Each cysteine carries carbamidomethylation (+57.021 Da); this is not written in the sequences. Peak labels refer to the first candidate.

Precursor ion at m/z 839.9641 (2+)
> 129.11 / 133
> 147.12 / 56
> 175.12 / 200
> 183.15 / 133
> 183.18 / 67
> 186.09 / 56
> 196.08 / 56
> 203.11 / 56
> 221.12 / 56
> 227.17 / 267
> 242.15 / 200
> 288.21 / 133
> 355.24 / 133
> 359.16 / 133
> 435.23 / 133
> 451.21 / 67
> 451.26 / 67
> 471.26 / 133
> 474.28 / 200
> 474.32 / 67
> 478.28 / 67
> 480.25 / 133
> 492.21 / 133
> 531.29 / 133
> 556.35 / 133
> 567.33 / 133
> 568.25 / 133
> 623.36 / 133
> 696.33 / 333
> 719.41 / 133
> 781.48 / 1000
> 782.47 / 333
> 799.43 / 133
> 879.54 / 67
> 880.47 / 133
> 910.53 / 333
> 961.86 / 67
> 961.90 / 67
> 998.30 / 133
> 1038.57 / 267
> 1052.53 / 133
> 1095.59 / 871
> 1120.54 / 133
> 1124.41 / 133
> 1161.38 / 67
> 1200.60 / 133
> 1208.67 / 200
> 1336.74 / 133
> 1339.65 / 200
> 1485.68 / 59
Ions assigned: y1 at 175.12; y2 at 288.21; y3 at 474.28; y6 at 781.48; y7 at 910.53; y8 at 1038.57; y9 at 1095.59; y10 at 1208.67; y11 at 1336.74; y12++ at 719.41; b2 at 242.15; b4 at 471.26; b6-H2O at 623.36; b8-H2O at 880.47
Match: LQTQLGQEPPLWIR (confidence 0.99)
Mods: none
Share of listed intensity explained: 48%
Bonds covered: 10 of 13
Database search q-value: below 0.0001

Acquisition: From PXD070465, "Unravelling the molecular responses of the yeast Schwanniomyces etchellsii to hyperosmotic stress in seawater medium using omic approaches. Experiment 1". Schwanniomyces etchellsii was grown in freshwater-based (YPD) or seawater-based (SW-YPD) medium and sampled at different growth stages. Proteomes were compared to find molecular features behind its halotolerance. Sample details: organism: Schwanniomyces etchellsii; strain: CECT 11406; material: yeast cells. The peptides come from proteins digested with trypsin. For these measurements the instrument was TripleTOF 6600+.